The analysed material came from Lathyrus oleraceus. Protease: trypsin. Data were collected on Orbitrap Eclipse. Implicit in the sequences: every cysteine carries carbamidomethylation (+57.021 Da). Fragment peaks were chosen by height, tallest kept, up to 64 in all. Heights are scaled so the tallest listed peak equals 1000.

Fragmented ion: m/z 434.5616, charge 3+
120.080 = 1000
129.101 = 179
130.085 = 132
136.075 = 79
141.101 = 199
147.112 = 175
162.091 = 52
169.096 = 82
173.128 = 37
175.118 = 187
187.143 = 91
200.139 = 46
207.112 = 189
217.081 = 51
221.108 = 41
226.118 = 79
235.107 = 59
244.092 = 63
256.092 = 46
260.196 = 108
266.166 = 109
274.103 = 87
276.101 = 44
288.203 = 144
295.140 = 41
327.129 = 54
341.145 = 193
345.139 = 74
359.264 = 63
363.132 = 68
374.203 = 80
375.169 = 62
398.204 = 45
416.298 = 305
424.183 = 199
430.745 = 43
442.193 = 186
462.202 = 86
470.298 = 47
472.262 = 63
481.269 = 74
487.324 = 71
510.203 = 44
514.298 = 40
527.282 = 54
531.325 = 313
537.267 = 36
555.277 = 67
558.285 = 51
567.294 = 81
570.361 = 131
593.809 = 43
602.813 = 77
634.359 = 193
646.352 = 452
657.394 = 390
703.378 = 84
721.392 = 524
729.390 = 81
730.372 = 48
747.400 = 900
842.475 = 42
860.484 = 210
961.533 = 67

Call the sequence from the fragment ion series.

The uncharged mass of the precursor at m/z 434.5616 (3+) is 1300.663 Da.

Beginning at water plus a proton (19.018), read the y ions from the C-terminus:
y1 175.118: +156.100 = R
y2 288.203: +113.085 = L/I
y3 416.298: +128.095 = K
y4 531.325: +115.027 = D
y5 646.352: +115.027 = D
y6 747.400: +101.048 = T
y7 860.484: +113.084 = L/I
y8 961.533: +101.049 = T
From the last y ion to the intact peptide (MH+): 340.14 = a gap that this step does not resolve

b ions read from the N-terminal end; the starting point is a proton (1.007):
b2 169.096: +168.089 = a gap that fits A + P (order open)
b3 226.118: +57.022 = G
b4 341.145: +115.027 = D
b5 442.193: +101.048 = T
b6 555.277: +113.084 = L/I

Combined: <168.089>GDTLTDDKLR. These steps give only the mass of each gap. Mass does not tell L from I, so L stands for either.

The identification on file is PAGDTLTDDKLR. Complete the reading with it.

168.089 = PA (calculated 168.090)
Calculated mass 1300.662 Da; observed 1300.663 Da.

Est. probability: 0.99
Fragment ions: 175.118 = y1 +R, 288.203 = y2 +L, 416.298 = y3 +K, 531.325 = y4 +D, 266.166 = y4^2+, 646.352 = y5 +D, 747.400 = y6 +T, 374.203 = y6^2+, 860.484 = y7 +L, 430.745 = y7^2+, 961.533 = y8 +T, 481.269 = y8^2+, 567.294 = y10^2+ +GD, 602.813 = y11^2+ +A, 169.096 = b2 +PA, 226.118 = b3 +G, 341.145 = b4 +D, 442.193 = b5 +T, 555.277 = b6 +L, 200.139 = y3-17^2+, 514.298 = y4-17, 729.390 = y6-18, 730.372 = y6-17, 842.475 = y7-18, 472.262 = y8-18^2+, 558.285 = y10-18^2+, 593.809 = y11-18^2+, 424.183 = b5-18, 537.267 = b6-18, 141.101 = a2, 527.282 = a6, 217.081 = internal DT, 244.092 = internal AGD, 256.092 = internal GDT-18, 274.103 = internal GDT, 345.139 = internal AGDT